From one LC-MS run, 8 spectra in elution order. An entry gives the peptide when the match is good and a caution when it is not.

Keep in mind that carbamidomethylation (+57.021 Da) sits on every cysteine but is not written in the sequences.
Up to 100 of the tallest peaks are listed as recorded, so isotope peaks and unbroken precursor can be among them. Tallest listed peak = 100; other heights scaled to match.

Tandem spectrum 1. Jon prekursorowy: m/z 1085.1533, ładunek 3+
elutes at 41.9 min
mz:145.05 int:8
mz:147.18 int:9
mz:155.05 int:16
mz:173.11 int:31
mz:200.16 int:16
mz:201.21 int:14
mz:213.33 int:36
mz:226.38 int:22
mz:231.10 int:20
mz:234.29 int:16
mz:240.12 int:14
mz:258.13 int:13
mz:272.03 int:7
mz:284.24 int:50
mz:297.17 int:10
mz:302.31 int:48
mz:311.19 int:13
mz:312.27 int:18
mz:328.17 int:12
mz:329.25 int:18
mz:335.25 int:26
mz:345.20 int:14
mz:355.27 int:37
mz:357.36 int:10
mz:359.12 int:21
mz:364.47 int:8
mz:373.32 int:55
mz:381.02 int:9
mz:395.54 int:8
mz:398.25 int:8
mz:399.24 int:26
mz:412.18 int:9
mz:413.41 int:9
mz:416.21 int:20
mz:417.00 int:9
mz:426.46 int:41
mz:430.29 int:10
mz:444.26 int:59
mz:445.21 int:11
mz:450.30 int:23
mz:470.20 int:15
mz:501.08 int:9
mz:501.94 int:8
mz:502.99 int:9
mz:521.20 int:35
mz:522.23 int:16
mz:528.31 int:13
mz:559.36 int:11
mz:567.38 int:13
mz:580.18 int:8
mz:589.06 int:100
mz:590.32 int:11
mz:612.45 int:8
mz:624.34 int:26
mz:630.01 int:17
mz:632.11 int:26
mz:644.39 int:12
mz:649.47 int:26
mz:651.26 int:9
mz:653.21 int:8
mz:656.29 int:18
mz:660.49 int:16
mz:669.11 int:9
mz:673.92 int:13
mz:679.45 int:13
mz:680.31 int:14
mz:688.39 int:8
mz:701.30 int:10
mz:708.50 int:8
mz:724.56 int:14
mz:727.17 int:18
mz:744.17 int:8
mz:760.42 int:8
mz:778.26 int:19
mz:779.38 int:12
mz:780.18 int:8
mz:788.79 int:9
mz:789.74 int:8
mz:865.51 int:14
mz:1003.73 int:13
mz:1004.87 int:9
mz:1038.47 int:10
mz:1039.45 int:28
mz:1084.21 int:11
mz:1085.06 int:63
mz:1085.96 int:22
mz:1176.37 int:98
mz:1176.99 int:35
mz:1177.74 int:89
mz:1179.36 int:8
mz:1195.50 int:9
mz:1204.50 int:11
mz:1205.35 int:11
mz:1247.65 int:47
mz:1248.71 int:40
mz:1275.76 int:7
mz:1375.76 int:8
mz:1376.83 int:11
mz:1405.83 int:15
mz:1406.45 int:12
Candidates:
- ATEAAPQPHEASGEAEATEQAPDVSEQADTSK isolated at M+1 [80%]
Identified fragments:
* 589.06 = y11++
* 444.26 = b5+
* 373.32 = b4+
* 284.24 = b3-H2O+
* 302.31 = b3+
* 1247.65 = y12+ or b13+
* 355.27 = b4-H2O+
* 521.20 = y5+
* 173.11 = b2+
* 649.47 = y6+
* 624.34 = b13++ or y12++
* 335.25 = y3+
* 450.30 = y4+
* 778.26 = y7+
* 234.29 = y2+
* 522.23 = y5+ isotope
* 865.51 = y8+
* 724.56 = b15++
* 1003.73 = y19++ or b20++
* 779.38 = y7+ isotope
* 1376.83 = b14+
* 445.21 = b5+ isotope
* 788.79 = b16++
* 147.18 = y1+
* 760.42 = y7-H2O+
* 688.39 = y13++
* 145.05 = a2+
* 1375.76 = y13+

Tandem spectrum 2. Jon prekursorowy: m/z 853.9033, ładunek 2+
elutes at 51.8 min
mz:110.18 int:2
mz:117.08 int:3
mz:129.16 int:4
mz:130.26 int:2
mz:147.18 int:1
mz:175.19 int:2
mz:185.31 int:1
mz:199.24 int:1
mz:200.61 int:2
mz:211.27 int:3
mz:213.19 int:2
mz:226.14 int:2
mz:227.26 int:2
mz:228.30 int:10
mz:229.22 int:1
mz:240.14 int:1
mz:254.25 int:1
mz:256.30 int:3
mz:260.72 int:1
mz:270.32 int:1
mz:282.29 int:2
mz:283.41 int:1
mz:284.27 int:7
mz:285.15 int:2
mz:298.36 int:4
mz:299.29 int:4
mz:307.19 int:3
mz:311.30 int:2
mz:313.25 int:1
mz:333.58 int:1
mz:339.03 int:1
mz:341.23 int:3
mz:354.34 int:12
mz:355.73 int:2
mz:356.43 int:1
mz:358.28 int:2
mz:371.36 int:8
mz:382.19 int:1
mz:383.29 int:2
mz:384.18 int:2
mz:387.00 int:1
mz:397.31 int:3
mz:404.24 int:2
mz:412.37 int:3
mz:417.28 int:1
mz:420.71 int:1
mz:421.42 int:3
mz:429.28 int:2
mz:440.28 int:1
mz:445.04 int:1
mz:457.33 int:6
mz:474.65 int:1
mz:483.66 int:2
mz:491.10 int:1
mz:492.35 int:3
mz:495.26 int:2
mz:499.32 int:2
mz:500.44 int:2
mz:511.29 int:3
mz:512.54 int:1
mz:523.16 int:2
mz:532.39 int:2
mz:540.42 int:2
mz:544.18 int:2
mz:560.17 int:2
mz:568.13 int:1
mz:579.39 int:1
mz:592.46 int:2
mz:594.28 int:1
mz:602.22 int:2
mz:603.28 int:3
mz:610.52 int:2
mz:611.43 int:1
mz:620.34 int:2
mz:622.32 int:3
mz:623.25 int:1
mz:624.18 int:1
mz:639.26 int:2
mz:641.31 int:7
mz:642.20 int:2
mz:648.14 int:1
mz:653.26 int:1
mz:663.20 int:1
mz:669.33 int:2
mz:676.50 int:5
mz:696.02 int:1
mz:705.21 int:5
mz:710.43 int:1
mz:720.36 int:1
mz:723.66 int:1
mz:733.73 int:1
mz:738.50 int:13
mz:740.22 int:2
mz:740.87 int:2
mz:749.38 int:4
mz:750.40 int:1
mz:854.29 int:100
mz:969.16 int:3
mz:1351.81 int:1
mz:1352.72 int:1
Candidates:
- VQAGPWVGYEQANCK [99%]
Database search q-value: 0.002; Specificity: one end was not made by the enzyme
Identified fragments:
* 738.50 = b7+
* 228.30 = b2+
* 705.21 = y12++
* 676.50 = y11++
* 129.16 = y1-H2O+
* 749.38 = y6+
* 421.42 = y3+
* 492.35 = y4+
* 211.27 = b2-NH3+
* 307.19 = y2+
* 622.32 = b6-NH3+
* 639.26 = b6+
* 620.34 = y5+
* 404.24 = y3-NH3+
* 282.29 = b3-NH3+
* 147.18 = y1+
* 1351.81 = y11+
* 356.43 = b4+
* 750.40 = y6+ isotope
* 1352.72 = y11+ isotope

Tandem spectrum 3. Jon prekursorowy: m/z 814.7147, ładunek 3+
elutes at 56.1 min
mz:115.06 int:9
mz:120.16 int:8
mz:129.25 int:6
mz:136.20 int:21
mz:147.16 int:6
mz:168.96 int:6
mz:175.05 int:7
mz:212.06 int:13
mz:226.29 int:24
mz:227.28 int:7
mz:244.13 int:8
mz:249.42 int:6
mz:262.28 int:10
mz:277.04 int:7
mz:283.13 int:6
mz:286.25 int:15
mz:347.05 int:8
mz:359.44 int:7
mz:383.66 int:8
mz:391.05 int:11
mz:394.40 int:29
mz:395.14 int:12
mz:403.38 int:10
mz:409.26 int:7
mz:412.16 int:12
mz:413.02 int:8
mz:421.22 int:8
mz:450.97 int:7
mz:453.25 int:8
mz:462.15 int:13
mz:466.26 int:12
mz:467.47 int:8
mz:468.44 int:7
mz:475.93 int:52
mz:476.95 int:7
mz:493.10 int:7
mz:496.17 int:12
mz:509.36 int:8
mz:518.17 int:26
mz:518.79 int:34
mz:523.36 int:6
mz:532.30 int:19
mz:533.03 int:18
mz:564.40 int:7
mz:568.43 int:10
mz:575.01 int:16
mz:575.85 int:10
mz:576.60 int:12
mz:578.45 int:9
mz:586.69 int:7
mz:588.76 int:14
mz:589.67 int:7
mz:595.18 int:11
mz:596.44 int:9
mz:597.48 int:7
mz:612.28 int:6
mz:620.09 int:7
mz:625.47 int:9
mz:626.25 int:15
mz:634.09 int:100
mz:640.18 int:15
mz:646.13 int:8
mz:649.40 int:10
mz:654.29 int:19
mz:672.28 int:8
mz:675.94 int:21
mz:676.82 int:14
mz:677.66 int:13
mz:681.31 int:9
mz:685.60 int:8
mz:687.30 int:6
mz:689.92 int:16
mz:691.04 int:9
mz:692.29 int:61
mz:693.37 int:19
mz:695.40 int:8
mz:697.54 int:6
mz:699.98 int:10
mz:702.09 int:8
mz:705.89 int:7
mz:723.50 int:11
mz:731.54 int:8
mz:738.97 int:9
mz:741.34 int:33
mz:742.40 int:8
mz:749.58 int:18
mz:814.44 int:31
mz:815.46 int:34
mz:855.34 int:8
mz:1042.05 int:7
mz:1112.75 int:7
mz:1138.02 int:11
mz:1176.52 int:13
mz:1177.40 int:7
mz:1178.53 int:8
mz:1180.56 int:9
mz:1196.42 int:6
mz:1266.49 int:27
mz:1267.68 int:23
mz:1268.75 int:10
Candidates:
- PNFSGHM[+15.9949]YILPQGEYPEYQR [99%]
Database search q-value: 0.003
Identified fragments:
* 634.09 = y10++
* 692.29 = y5+
* 475.93 = b8++
* 394.40 = b7++
* 1266.49 = y10+
* 1267.68 = y10+ isotope
* 136.20 = imm. Y
* 693.37 = y5+ isotope
* 532.30 = b9++
* 640.18 = b6+
* 588.76 = b10++
* 1176.52 = b10+
* 212.06 = b2+
* 466.26 = y3+
* 595.18 = y4+
* 855.34 = y6+
* 120.16 = imm. F
* 695.40 = y17+++
* 1177.40 = b10+ isotope
* 175.05 = y1+

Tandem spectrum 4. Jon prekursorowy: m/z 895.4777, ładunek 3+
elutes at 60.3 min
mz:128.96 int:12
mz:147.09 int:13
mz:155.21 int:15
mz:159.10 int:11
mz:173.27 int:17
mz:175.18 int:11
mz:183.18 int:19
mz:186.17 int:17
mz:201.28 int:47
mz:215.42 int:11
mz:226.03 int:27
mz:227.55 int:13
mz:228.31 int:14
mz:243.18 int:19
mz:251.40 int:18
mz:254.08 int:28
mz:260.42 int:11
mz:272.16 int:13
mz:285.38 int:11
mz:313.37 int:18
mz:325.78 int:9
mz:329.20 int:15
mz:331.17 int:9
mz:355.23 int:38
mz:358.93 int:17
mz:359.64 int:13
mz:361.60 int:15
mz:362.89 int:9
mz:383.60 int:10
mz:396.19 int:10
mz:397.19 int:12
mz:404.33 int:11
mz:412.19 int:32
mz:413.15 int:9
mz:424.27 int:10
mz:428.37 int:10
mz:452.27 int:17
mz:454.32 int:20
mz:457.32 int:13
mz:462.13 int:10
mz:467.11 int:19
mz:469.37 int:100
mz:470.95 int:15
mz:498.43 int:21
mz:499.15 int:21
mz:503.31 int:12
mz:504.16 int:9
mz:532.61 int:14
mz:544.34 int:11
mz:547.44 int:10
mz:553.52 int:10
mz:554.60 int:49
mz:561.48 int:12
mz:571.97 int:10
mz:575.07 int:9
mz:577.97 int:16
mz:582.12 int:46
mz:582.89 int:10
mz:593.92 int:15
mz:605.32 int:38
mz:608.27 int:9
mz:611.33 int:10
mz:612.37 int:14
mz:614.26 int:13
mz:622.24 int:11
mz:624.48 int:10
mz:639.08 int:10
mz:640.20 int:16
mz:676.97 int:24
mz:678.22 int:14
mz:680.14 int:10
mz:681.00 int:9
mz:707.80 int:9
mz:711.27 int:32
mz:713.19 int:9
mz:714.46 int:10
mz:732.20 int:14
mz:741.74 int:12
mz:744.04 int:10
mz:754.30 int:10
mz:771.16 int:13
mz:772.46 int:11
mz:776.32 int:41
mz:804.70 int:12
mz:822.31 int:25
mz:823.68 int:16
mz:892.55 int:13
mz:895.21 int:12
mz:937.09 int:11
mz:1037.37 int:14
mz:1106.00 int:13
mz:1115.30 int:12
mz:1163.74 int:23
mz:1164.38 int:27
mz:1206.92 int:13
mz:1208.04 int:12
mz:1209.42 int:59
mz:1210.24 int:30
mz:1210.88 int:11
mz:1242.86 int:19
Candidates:
- LSASPQEVGKPYLESFQPN[+0.9840]LHITK [55%]
- LSASPQEVGKPYLESFQ[+0.9840]PNLHITK [30%]
- LSASPQEVGKPYLESFQPNLHITK isolated at M+1 [5%]
Identified fragments for the leading candidate:
* 201.28 = b2+
* 776.32 = y20+++
* 412.19 = y7++
* 1163.74 = y20++
* 498.43 = y4+
* 1242.86 = y22++
* 272.16 = b3+
* 147.09 = y1+
* 1115.30 = y19++
* 937.09 = y16++
* 714.46 = y12++
* 611.33 = y5+

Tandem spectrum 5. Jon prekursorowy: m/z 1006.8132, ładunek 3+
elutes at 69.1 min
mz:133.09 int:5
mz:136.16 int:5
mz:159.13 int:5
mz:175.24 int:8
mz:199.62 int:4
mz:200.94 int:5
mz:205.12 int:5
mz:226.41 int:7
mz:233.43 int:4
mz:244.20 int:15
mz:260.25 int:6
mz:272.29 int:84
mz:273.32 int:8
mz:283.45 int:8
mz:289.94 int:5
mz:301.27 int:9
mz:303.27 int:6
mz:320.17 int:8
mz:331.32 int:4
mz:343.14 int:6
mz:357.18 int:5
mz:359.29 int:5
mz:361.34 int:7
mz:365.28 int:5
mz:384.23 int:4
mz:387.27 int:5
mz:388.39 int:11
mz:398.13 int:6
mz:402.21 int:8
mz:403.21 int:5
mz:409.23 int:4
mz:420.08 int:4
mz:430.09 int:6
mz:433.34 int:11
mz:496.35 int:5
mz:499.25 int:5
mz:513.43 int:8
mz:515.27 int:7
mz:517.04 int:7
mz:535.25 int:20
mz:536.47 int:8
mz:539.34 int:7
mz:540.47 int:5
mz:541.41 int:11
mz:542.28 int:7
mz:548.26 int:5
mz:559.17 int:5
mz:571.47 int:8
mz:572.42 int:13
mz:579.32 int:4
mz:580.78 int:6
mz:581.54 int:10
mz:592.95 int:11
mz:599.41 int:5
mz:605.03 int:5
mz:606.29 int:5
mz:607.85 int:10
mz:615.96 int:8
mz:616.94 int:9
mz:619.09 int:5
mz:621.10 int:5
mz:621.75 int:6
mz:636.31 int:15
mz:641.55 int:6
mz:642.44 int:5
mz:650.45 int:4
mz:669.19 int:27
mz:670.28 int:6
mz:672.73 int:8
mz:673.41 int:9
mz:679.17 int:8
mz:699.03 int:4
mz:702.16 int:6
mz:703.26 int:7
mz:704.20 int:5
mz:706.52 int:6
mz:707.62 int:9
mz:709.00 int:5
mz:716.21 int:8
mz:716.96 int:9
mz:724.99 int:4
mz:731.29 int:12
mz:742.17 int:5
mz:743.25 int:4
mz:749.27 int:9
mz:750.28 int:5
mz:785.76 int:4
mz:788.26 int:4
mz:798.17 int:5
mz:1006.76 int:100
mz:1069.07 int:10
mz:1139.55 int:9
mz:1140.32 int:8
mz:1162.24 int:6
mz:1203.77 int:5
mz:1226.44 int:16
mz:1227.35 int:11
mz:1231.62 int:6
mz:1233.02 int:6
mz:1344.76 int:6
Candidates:
- YRLPSNVDQSALSCSLSADGM[+15.9949]LTFSGPK isolated at M+1 [80%]
Identified fragments:
* 535.25 = y5+
* 1226.44 = y12+
* 244.20 = y2+
* 636.31 = y6+
* 731.29 = b6+
* 388.39 = y4+
* 433.34 = b3+
* 1227.35 = y12+ isotope
* 301.27 = y3+
* 1139.55 = y11+
* 749.27 = y7+
* 716.21 = b13++
* 672.73 = b12++
* 320.17 = b2+
* 1231.62 = b11+
* 1344.76 = b12+
* 750.28 = y7+ isotope

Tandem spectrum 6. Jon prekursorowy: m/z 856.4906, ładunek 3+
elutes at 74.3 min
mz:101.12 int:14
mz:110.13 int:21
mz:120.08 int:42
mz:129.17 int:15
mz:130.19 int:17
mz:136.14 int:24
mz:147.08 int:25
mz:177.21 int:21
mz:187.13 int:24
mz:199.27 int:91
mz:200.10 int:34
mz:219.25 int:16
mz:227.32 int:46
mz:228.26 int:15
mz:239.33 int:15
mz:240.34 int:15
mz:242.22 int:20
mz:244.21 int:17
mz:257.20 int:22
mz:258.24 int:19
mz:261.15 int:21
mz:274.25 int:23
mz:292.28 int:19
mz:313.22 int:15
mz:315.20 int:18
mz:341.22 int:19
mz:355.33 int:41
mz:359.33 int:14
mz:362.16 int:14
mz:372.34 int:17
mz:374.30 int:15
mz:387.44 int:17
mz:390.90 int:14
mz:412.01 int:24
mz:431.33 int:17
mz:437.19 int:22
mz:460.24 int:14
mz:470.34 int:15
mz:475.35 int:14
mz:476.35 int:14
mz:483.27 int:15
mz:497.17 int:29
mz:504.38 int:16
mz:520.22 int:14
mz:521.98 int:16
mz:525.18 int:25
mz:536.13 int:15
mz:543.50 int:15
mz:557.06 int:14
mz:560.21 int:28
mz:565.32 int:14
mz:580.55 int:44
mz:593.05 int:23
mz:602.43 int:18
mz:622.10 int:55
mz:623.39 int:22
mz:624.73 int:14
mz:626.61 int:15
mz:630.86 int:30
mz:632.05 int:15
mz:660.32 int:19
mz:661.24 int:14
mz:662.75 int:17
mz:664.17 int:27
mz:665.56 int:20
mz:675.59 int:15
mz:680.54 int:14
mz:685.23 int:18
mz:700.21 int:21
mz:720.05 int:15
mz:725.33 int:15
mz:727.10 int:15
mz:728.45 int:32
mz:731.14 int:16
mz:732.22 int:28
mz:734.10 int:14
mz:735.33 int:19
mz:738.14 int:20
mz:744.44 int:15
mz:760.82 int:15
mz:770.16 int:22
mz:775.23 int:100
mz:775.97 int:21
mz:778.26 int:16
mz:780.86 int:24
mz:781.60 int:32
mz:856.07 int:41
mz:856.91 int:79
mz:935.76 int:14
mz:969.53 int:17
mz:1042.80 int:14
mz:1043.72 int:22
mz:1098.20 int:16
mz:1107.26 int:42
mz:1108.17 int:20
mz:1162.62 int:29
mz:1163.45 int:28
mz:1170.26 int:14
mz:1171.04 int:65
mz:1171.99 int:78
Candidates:
- LIQQFLTLRPDQQLHIFNTLK isolated at M+1 [25%]
- LIQQFLTLRPDQQ[+0.9840]LHIFNTLK [15%]
- LIQQFLTLRPDQ[+0.9840]QLHIFNTLK [10%]
- LIQQFLTLR[+0.9840]PDQQLHIFNTLK [5%]
Identified fragments for the leading candidate:
* 199.27 = a2+
* 1171.04 = y19++
* 227.32 = b2+
* 120.08 = imm. F
* 355.33 = b3+
* 147.08 = y1+
* 110.13 = imm. H
* 242.22 = y2-H2O+ or b4++
* 735.33 = y6+
* 129.17 = y1-H2O+
* 483.27 = b4+
* 1042.80 = y17++
* 475.35 = y4+

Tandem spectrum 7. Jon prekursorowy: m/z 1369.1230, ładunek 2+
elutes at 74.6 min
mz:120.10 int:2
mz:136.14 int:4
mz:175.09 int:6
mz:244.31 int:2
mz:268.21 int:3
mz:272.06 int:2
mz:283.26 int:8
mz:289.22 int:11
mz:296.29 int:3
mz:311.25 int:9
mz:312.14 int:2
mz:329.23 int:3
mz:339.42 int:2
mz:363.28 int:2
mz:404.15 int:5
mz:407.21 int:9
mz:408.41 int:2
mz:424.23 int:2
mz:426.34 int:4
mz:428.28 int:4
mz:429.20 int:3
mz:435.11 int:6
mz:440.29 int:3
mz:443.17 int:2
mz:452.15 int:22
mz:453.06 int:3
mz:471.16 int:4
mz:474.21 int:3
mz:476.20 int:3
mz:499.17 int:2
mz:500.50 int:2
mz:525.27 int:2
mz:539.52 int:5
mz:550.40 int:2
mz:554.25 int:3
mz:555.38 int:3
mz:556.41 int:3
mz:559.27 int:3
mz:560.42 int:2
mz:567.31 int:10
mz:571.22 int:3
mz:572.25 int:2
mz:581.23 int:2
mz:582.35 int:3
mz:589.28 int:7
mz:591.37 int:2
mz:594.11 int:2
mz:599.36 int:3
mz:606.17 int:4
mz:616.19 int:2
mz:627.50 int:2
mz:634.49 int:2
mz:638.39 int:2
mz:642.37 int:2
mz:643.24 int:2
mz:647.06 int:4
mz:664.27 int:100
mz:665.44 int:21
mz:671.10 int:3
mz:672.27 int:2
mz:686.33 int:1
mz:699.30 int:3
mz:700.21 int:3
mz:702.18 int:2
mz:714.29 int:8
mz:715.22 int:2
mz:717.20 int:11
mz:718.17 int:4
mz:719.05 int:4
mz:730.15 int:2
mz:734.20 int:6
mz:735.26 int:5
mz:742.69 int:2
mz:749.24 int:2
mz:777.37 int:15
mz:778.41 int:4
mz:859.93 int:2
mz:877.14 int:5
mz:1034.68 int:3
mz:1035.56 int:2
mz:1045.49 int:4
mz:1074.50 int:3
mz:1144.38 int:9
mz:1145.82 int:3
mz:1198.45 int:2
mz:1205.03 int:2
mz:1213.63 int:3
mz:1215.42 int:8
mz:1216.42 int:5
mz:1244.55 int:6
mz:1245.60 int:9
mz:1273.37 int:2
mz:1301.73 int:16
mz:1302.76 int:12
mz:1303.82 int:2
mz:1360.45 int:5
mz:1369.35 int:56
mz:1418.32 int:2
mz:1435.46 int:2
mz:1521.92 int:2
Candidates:
- YFYDQCPAVAGYGPIEQLPDYNR isolated at M+1 [90%]
Identified fragments:
* 664.27 = y5+
* 452.15 = y3+
* 665.44 = y5+ isotope
* 1301.73 = y11+
* 777.37 = y6+
* 1302.76 = y11+ isotope
* 289.22 = y2+
* 717.20 = b5+
* 567.31 = y4+
* 311.25 = b2+
* 1144.38 = b9+
* 283.26 = a2+
* 1215.42 = b10+
* 589.28 = b4+
* 1244.55 = y10+
* 175.09 = y1+
* 435.11 = y3-NH3+
* 1216.42 = b10+ isotope
* 877.14 = b6+
* 718.17 = b5+ isotope
* 778.41 = y6+ isotope
* 1045.49 = b8+
* 453.06 = y3+ isotope
* 699.30 = b5-H2O+
* 474.21 = b3+
* 1213.63 = y21++
* 1074.50 = y19++
* 571.22 = b4-H2O+

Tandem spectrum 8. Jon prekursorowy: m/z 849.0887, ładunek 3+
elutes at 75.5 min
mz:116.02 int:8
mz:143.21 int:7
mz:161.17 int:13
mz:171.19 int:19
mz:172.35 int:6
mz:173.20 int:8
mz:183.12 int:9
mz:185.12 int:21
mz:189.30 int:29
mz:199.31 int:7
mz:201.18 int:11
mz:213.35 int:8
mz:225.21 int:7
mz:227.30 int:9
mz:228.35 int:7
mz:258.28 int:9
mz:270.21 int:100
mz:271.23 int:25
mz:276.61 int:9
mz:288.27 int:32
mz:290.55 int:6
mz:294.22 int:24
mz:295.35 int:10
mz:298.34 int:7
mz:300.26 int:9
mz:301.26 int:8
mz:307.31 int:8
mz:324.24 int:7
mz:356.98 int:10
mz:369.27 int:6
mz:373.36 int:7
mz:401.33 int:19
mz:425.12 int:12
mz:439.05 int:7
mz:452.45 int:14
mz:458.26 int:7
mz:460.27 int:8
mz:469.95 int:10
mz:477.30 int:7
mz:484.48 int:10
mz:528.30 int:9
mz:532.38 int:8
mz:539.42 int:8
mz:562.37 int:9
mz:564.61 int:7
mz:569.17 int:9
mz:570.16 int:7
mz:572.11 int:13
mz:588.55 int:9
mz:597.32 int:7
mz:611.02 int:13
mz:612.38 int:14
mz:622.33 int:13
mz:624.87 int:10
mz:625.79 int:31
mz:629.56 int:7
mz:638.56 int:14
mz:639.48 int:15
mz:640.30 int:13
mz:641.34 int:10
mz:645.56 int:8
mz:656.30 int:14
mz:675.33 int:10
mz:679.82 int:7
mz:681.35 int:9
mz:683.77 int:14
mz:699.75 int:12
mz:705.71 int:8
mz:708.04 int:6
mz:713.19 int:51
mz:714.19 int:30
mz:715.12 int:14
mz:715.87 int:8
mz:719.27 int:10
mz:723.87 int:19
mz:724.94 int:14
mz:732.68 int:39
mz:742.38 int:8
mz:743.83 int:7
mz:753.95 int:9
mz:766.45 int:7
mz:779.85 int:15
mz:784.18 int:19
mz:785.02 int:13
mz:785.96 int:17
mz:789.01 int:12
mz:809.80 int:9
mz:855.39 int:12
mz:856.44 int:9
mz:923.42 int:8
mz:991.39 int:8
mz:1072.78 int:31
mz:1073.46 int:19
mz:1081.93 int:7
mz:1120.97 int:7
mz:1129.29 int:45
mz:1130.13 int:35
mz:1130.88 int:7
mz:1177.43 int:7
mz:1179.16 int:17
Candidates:
- STVLSLDWHPNN[+0.9840]VLLAAGSCDFK [70%]
- STVLSLDWHPN[+0.9840]NVLLAAGSCDFK [20%]
- STVLSLDWHPNNVLLAAGSCDFK isolated at M+1 [5%]
Identified fragments for the leading candidate:
* 270.21 = b3-H2O+
* 713.19 = y6+
* 1129.29 = y20++
* 732.68 = b13++
* 288.27 = b3+
* 625.79 = b11++
* 1072.78 = y19++
* 714.19 = y6+ isotope
* 189.30 = b2+
* 294.22 = y2+
* 401.33 = b4+
* 171.19 = b2-H2O+
* 1179.16 = y21++
* 683.77 = b12++
* 656.30 = y5+
* 611.02 = y16+++
* 161.17 = a2+
* 855.39 = y8+
* 569.17 = y4+ or b10++
* 753.95 = y14++
* 705.71 = y13++
* 715.87 = y19+++
* 766.45 = y7-H2O+

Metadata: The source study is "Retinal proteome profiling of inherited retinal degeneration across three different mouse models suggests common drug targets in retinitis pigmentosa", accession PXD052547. Sample: Mus musculus. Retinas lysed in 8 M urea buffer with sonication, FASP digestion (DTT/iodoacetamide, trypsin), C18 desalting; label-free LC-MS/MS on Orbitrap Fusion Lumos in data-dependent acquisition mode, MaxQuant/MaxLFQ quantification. Proteins were subjected to digestion with trypsin. Acquisition details: instrument Orbitrap Fusion Lumos, fragmentation HCD. Fragment tolerance: 0.5 m/z.